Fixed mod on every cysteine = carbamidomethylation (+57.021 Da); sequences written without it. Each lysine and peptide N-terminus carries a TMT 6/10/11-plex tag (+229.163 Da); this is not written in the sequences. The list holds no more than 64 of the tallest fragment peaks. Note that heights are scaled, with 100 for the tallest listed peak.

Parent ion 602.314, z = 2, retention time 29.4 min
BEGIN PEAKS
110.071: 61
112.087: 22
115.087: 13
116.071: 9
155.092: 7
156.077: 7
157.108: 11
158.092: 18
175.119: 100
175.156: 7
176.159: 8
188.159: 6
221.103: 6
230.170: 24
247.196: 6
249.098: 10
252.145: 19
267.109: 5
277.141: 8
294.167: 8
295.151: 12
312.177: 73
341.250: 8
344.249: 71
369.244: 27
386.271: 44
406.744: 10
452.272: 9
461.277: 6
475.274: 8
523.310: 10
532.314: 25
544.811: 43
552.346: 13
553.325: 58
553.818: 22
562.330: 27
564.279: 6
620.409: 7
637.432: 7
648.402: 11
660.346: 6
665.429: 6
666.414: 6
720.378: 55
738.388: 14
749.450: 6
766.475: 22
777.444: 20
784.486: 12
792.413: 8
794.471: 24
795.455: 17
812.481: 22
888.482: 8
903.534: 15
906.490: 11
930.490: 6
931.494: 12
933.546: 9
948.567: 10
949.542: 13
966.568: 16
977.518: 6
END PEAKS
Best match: RPS[+79.9663]LEHR 99%
Molecular formula: C45[13C]4H84N16[15N]O16P
Theoretical neutral mass: 1202.6124 Da
Intensity explained: 45%
Protein match: Fibroblast growth factor receptor substrate 2 (FRS2, Q8WU20)
Location: 426-432
Species: Homo sapiens
Measured neutral mass: 1202.613 Da
Stretches of unproven order: P2-E5
What each peak is: 175.119 is y(1) | 312.177 is y(2) | 110.071 is Imm-H | 553.325 is parent-H3PO4 2+ | 720.378 is y(6)-H3PO4 | 386.271 is b(1) | 230.170 is cleaved tag | 794.471 is b(5)-H3PO4 | 112.087 is Imm-R-NH3 | 158.092 is y(1)-NH3 | 552.346 is b(3)-H3PO4 | 295.151 is y(2)-NH3 | 157.108 is y(1)-H2O | 294.167 is y(2)-H2O | 665.429 is b(4)-H3PO4

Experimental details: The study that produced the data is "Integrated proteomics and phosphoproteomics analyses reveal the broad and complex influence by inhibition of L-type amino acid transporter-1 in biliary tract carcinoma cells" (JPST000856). The biological source of the sample is Homo sapiens. Sample conditions: strain: KKU-100; material: biliary tract cancer cells; extract: IMAC phosphopeptide enrichment. Proteins were proteolysed with trypsin. Instrument used: Q Exactive.